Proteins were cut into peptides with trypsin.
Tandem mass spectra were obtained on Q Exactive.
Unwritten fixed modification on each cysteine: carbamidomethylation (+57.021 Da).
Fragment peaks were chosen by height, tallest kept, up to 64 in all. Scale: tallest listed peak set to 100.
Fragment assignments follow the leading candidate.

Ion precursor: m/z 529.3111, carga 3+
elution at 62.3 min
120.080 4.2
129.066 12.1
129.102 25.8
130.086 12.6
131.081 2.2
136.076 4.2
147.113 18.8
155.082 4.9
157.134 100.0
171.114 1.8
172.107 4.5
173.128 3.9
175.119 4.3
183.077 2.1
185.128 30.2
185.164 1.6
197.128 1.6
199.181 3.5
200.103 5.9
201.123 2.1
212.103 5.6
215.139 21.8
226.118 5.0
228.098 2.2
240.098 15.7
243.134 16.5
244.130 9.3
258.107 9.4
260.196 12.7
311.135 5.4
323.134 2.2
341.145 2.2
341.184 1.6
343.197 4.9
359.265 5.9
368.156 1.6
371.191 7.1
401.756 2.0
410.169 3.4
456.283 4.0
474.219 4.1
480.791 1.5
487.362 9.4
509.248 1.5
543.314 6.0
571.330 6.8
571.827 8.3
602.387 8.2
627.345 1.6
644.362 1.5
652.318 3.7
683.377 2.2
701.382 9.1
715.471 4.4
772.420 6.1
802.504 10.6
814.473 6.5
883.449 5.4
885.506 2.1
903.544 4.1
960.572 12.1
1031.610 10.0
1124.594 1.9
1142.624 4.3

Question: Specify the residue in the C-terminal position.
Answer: Lysine, symbol K.

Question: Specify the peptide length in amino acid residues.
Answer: 15 residues in total.

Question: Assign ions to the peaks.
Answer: 147.11 [y(1) +K], 260.20 [y(2) +I], 359.27 [y(3) +V], 487.36 [y(4) +K], 602.39 [y(5) +D], 715.47 [y(6) +I], 802.50 [y(7) +S], 401.76 [y(7)++], 903.54 [y(8) +T], 960.57 [y(9) +G], 480.79 [y(9)++], 1031.61 [y(10) +A], 185.13 [b(2) +AI], 683.38 [b(7)], 129.10 [y(1)-H2O], 130.09 [y(1)-NH3], 571.33 [y(11)-H2O++], 571.83 [y(11)-NH3++], 157.13 [a(2)], 129.07 [int AG], 172.11 [int QA-CO], 173.13 [int SI-CO], 200.10 [int QA], 201.12 [int SI], 215.14 [int LE-CO], 240.10 [int EQ-H2O], 243.13 [int LE], 244.13 [int DK], 258.11 [int EQ], 343.20 [int DKV], 371.19 [int LEQ], 456.28 [int IDKV]

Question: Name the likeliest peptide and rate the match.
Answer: AILEQAGTSIDKVIK
Reliability: confident, 99%